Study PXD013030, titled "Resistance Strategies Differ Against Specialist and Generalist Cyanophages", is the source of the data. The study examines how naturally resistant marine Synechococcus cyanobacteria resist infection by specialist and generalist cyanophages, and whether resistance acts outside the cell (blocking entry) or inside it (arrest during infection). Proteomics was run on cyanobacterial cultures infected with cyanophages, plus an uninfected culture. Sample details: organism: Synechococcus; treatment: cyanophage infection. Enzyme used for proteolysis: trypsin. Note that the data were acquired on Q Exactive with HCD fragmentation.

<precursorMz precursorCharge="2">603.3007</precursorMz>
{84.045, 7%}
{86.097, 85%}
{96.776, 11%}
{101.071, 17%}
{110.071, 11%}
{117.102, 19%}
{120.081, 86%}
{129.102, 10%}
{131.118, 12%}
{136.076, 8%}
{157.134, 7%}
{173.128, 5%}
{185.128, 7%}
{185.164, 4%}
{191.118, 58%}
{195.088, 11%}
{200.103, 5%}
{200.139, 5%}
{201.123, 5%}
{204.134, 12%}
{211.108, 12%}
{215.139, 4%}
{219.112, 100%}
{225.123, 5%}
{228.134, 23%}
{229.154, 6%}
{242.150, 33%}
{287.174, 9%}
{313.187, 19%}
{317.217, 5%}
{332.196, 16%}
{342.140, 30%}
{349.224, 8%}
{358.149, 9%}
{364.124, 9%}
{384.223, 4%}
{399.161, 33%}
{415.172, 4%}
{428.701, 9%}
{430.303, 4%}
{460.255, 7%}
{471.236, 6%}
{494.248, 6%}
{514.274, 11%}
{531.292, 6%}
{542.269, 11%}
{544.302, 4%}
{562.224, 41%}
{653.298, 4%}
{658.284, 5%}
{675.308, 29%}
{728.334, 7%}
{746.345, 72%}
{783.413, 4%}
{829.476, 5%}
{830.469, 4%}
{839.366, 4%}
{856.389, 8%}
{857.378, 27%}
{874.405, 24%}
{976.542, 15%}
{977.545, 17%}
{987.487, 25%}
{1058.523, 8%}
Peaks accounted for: [(342.14, "y_3"), (399.16, "y_4"), (562.22, "y_5"), (675.31, "y_6"), (746.35, "y_7"), (874.41, "y_8"), (987.49, "y_9"), (494.25, "y_9^2"), (219.11, "b_2"), (332.20, "b_3"), (460.26, "b_4"), (531.29, "b_5"), (728.33, "y_7-H2O"), (856.39, "y_8-H2O"), (857.38, "y_8-NH3"), (428.70, "y_8-H2O^2"), (191.12, "a_2"), (157.13, "internal-AL-CO"), (185.13, "internal-AL"), (195.09, "internal-GH"), (200.10, "internal-QA"), (242.15, "internal-LQ"), (313.19, "internal-ALQ"), (358.15, "internal-YGH"), (384.22, "internal-ALQA"), (415.17, "internal-YGHG"), (471.24, "internal-LYGH"), (84.05, "imm E-H2O"), (86.10, "imm L/I"), (101.07, "imm Q"), (110.07, "imm H"), (120.08, "imm F"), (136.08, "imm Y")]
Candidates: {"FALQALYGHGE": "near certain"}
Modified residues: none; Chemical formula: C56H80N14O16; Precursor mass error: -0.7 ppm; Matched intensity: 76%; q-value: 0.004; Neutral mass: 1204.587 Da; Cleavage: one end was not made by the enzyme; Order taken from the database: F1-A2, H9-E11